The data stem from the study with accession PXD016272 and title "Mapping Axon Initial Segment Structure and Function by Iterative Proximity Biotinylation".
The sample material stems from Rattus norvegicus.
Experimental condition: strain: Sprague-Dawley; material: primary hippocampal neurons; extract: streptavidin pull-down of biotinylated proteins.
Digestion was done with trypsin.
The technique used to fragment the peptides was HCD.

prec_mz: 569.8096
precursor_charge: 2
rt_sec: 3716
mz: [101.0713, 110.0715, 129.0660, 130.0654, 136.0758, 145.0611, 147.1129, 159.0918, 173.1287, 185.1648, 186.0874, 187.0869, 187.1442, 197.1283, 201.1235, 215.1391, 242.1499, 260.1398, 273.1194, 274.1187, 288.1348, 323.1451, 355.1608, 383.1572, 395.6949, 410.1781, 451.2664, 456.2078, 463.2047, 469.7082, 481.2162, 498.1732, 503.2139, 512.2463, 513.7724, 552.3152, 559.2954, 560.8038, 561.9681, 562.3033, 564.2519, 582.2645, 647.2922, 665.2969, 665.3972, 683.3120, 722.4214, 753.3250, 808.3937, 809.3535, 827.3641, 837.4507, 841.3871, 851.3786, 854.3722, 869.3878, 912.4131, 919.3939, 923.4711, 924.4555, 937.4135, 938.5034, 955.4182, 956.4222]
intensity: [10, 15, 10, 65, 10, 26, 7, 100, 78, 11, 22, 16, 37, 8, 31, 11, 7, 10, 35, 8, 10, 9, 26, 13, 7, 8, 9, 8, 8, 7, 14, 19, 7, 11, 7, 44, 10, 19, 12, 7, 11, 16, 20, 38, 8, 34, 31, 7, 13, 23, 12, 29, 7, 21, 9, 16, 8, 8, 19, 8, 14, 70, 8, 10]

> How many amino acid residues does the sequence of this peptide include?
Number of residues: 10.

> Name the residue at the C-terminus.
R (arginine).

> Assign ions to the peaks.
{"y3": 451.2664, "y4": 552.3152, "y5": 665.3972, "y6": 722.4214, "y7": 837.4507, "y8": 938.5034, "b2": 201.1235, "b5-H2O": 456.2078, "a2": 173.1287, "parent-H2O^2+": 560.8038, "imm(Y)": 136.0758}

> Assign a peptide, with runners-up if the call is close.
SLTDGITLYR
ID confidence: 99%

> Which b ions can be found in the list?
b2.

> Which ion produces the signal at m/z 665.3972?
For m/z 665.3972, the assignment is y5: the last 5 residues (ITLYR), charge 1+.

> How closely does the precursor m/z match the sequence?
Expected m/z 569.8088; deviation +1.5 ppm.